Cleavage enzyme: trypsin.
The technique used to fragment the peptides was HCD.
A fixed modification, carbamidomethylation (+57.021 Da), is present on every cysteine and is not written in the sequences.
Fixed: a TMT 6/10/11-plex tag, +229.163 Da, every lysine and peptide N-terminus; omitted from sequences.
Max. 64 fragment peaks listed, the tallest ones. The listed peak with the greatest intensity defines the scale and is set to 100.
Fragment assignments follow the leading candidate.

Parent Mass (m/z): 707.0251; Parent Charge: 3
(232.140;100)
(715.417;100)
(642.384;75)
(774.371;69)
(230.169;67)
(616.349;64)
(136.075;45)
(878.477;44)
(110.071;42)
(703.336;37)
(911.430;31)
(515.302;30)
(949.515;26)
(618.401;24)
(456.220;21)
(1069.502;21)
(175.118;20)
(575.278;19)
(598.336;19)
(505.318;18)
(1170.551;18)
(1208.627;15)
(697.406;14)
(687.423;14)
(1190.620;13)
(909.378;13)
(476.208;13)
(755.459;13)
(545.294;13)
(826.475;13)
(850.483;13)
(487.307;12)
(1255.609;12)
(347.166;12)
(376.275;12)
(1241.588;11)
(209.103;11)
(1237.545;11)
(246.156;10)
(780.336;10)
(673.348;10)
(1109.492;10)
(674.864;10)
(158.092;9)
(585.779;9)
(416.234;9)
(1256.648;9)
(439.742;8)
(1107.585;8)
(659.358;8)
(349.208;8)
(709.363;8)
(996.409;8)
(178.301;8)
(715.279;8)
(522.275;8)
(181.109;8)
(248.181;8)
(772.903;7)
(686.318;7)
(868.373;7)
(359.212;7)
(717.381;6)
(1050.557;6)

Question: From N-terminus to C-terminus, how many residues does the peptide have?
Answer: Its length is 18 residues.

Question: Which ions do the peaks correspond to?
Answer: Imm-H 110.071, Imm-Y 136.075, y1-17 158.092, y1 175.118, int. HA-28 181.109, int. HA 209.103, cleaved tag 230.169, y2 232.140, y3 347.166, b1 359.212, b2 416.234, y8(2+) 456.220, y4 476.208, a3 487.307, b3 515.302, y5 575.278, y11(2+) 585.779, b4-18 598.336, b4 616.349, b11(2+) 673.348, y6-17 686.318, a5 687.423, b5-18 697.406, y6 703.336, b5 715.417, b13(2+) 772.903, y7 774.371, a6 850.483, b6 878.477, y8 911.430, b7 949.515, b8 1050.557, y10 1069.502, b9 1107.585, y11 1170.551, b10-18 1190.620, b10 1208.627, y12 1241.588

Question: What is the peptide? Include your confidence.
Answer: EGVTVYATGTHAQVEDGR
Estimated probability: 0.99

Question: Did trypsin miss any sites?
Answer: Missed cleavages: none.

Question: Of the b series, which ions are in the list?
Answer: b1, b2, b3, b4, b5, b6, b7, b8, b9, b10, b11 and b13.

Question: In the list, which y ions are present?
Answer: y1, y2, y3, y4, y5, y6, y7, y8, y10, y11 and y12.